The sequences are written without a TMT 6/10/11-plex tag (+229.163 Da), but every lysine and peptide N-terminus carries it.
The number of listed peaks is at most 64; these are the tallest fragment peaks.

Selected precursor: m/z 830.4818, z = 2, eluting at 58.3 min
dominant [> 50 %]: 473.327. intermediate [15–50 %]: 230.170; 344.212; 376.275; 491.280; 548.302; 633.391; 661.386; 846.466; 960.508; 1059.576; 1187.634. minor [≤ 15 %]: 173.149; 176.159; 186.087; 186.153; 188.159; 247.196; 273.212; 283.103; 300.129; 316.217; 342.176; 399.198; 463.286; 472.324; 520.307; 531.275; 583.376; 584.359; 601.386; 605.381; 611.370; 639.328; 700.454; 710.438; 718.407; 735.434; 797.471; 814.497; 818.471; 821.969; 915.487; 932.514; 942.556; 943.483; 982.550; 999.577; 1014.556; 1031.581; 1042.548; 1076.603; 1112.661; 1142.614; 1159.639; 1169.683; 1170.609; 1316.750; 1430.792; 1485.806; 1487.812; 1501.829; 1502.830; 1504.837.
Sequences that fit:
1. NFGIGQNVQPK | confident
Precursor error: -1.2 ppm
Explained intensity: 90%
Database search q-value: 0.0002
Source protein: Large ribosomal subunit protein eL8 (RpL7A, P46223)
Residues: 43-53
Stretches of unproven order: none
Assignments: 186.087 (int(GQ)) | 230.170 (tag ion) | 300.129 (int(GQN)) | 316.217 (a1) | 342.176 (int(QNV)) | 344.212 (b1) | 376.275 (y1) | 399.198 (int(GQNV)) | 463.286 (a2) | 473.327 (y2) | 491.280 (b2) | 520.307 (a3) | 531.275 (b3-17) | 548.302 (b3) | 583.376 (y3-18) | 584.359 (y3-17) | 601.386 (y3) | 633.391 (a4) | 661.386 (b4) | 700.454 (y4) | 718.407 (b5) | 797.471 (y5-17) | 814.497 (y5) | 818.471 (a6) | 821.969 (prec-17^2) | 846.466 (b6) | 932.514 (a7) | 942.556 (y6) | 943.483 (b7-17) | 960.508 (b7) | 982.550 (y7-17) | 999.577 (y7) | 1031.581 (a8) | 1042.548 (b8-17) | 1059.576 (b8) | 1112.661 (y8) | 1159.639 (a9) | 1169.683 (y9) | 1170.609 (b9-17) | 1187.634 (b9) | 1316.750 (y10)

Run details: The sample material stems from Drosophila melanogaster. Recorded for this sample: run type: fraction series; strain: w1118; material: thorax (skeletal muscle), male; mixed conditions: age 1 week and 8 weeks; fraction: 2. Proteolysis: trypsin. Spectra were acquired by HCD fragmentation; the instrument was Orbitrap Fusion.